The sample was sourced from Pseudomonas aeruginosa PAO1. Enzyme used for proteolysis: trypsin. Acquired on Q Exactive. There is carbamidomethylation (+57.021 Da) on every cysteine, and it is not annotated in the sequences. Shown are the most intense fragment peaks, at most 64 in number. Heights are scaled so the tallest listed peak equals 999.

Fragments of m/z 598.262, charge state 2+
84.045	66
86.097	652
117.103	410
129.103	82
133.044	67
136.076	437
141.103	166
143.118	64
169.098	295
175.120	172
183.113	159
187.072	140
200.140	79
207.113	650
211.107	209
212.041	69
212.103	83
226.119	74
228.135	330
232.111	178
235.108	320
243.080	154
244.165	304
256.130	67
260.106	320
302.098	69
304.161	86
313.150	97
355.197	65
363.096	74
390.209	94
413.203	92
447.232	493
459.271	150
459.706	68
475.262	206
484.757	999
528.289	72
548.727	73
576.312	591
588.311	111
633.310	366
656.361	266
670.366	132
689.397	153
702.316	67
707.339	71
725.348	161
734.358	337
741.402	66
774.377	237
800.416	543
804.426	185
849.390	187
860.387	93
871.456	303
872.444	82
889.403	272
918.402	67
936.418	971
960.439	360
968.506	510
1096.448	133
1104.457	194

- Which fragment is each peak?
  936.418 y9 | 447.232 y5 | 633.310 y6 | 734.358 y7 | 260.106 b2 | 849.390 y8 | 232.111 a2 | 175.120 y1 | 1096.448 y10 | 390.209 y4 | 363.096 CSD internal | 548.727 y10++ | 459.706 y9-H2O++ | 133.044 C(cam) immonium | 918.402 y9-H2O

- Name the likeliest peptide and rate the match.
  VCSDTWGGSAR, 0.99
Likely co-fragmented peptide: GATRGDGSTGEDITSNVR, charge 3, m/z 598.29; its peaks: 475.262 y4 | 576.312 y5 | 689.397 y6 | 702.316 b8 | 804.426 y7 | 860.387 b10 | 1104.457 b12